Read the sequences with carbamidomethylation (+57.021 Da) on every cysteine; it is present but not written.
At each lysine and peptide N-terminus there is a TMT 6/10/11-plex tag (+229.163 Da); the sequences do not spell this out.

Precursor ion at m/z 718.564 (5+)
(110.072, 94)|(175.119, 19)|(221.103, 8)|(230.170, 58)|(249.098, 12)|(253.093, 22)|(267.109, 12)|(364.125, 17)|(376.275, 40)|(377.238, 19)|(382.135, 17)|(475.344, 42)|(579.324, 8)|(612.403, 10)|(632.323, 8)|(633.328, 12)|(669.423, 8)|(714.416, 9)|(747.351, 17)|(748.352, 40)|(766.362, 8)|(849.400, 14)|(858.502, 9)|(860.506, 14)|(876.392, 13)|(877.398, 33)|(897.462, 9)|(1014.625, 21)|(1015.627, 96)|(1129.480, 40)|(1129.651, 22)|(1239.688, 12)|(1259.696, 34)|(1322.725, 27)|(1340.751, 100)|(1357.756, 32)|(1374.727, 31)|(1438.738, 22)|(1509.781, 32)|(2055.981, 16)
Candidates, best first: {"GEAAAERPGEAAVASS[Phospho]PSKANGQENGHVK picked at isotope +2": "very low", "GEAAAERPGEAAVASSPS[Phospho]KANGQEN[Deamidated]GHVK picked at isotope +1": "very low", "GEAAAERPGEAAVASSPS[Phospho]KAN[Deamidated]GQENGHVK picked at isotope +1": "very low", "GEAAAERPGEAAVASSPS[Phospho]KANGQENGHVK picked at isotope +2": "very low"}
Annotated peaks (first sequence): 110.072 = Imm-H | 230.170 = cleaved tag | 376.275 = y1 | 475.344 = y2 | 612.403 = y3 | 633.328 = y10-NH3²⁺ | 669.423 = y4 | 897.462 = b7-NH3 | 1438.738 = b13 | 1509.781 = b14

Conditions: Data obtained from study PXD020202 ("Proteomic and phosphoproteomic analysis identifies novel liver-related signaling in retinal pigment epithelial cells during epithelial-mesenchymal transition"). Sample origin: Homo sapiens. Sample conditions: strain: hiPSC-derived retinal pigment epithelium (from IMR-90 fibroblast iPSCs); material: cells. Proteins were cut into peptides with trypsin. Instrument | Q Exactive. The software merged each recognised isotope cluster into one peak at charge 1.